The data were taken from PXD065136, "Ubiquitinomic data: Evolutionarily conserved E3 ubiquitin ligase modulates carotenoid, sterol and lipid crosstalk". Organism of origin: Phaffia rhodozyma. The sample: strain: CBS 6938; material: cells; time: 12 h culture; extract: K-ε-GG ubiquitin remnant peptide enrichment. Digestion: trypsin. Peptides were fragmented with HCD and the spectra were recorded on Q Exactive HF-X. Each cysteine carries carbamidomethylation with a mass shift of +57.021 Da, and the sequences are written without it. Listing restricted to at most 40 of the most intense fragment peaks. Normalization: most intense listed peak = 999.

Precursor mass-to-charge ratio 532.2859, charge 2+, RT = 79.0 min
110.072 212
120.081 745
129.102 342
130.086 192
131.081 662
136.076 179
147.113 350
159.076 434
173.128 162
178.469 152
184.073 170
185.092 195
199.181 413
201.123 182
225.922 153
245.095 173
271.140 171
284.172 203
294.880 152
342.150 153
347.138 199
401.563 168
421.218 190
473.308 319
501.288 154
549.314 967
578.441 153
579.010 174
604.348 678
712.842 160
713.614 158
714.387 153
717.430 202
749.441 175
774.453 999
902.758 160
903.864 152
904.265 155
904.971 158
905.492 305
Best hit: SAMGIMGGLVK
Probability: 99%
Bonds covered: 6 of 10
Observed mass: 1062.557 Da
Peak annotations: y(1)-H2O (129.102), y(1)-NH3 (130.086), a(2) (131.081), y(1) (147.113), b(2) (159.076), b(4) (347.138), y(5) (473.308), y(6) (604.348), y(7) (717.430), y(8) (774.453), y(9) (905.492)